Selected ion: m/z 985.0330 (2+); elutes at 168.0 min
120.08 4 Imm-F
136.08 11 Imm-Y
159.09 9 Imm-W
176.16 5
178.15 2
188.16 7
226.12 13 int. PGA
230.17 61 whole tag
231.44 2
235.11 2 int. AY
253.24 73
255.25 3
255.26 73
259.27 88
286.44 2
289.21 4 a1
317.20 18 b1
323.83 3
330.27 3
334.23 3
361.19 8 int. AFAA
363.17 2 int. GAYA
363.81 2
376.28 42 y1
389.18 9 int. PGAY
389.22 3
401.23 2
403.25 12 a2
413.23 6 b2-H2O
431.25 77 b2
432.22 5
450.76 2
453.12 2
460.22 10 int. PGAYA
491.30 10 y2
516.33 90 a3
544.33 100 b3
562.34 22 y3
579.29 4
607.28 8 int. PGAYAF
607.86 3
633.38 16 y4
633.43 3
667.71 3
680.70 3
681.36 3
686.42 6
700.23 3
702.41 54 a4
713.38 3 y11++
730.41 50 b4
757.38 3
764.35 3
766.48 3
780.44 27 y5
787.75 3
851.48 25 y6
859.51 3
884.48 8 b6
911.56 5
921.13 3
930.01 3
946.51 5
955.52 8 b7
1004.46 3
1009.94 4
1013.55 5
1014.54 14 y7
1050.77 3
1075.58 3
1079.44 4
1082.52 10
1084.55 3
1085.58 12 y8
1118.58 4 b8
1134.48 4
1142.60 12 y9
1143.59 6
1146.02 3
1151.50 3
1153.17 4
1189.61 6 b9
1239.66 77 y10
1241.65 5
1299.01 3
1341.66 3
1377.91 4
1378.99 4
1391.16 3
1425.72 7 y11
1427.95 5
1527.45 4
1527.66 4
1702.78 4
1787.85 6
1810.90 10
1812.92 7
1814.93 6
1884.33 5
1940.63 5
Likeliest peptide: [TMT6plex]-SNLWPGAYAFAADK[TMT6plex]
Match confidence: 99%
Modifications: a TMT 6/10/11-plex tag on the N-terminus and a TMT 6/10/11-plex tag on K14 | Elemental formula: C87[13C]8H139N19[15N]2O24 | Theoretical neutral mass: 1968.0511 Da | Precursor error: +0.2 ppm | Intensity explained: 64% | Bond coverage: 13 of 13 | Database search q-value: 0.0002 | Protein match: Radial spoke head protein 4A (MGAL_10B056313, A0A8B6FT60) | Protein positions: 441-454 | Taxon: Mytilus galloprovincialis | Measured neutral mass: 1968.051 Da

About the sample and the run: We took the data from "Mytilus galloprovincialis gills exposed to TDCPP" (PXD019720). Material from Mytilus galloprovincialis was analysed. Conditions of this sample: run type: fraction series; material: gills; mixed conditions: control, solvent control (acetone) and TDCPP 10 µg/L at 7 and 28 days; extract: high pH reversed-phase peptide fraction; fraction: fraction 7. The enzyme used for digestion was trypsin. The measurements were made on LTQ Orbitrap Elite.